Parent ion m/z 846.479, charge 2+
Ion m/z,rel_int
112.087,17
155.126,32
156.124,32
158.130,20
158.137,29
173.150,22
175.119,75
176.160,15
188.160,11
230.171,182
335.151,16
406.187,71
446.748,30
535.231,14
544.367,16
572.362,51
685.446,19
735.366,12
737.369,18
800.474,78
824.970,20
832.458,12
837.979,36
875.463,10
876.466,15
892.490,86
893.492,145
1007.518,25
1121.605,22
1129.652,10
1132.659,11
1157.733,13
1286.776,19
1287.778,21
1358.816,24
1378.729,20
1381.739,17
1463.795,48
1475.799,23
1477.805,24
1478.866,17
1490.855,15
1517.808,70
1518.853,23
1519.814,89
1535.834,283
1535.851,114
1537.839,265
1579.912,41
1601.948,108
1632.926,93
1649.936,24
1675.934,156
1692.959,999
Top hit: [Acetyl]-ATK[TMT6plex]IDK[TMT6plex]EAC[Carbamidomethyl]R, very high, 99%
Calculated mass: 1690.9442 Da
Matched intensity: 20%
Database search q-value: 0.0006
Source protein: Coactosin-like protein (COTL1, Q14019)
Taxon: Homo sapiens
Stretches of unproven order: A1-K3
What each peak is: [(112.087, "imm R-NH3"), (175.119, "y1"), (230.171, "intact tag"), (335.151, "y2"), (406.187, "y3"), (446.748, "y5++"), (535.231, "y4"), (544.367, "a3"), (572.362, "b3"), (685.446, "b4"), (800.474, "b5"), (875.463, "y5-NH3"), (892.490, "y5"), (1007.518, "y6"), (1157.733, "b6"), (1286.776, "b7"), (1287.778, "b7 13C")]

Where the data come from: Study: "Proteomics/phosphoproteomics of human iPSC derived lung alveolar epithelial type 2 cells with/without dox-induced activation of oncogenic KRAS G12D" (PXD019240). The sample originates from Homo sapiens. Sample conditions: strain: iPSC line with NKX2-1 GFP and SFTPC tdTomato reporters; material: iPSC-derived alveolar epithelial type 2 cells; genotype: doxycycline-inducible KRAS G12D in AAVS1; extract: whole proteome; tmt mix: doxycycline vs vehicle. Digestion enzyme: trypsin. The measurements were made on Q Exactive HF-X. Multiply charged fragments may be listed at their singly charged m/z, since the data were charge-deconvoluted.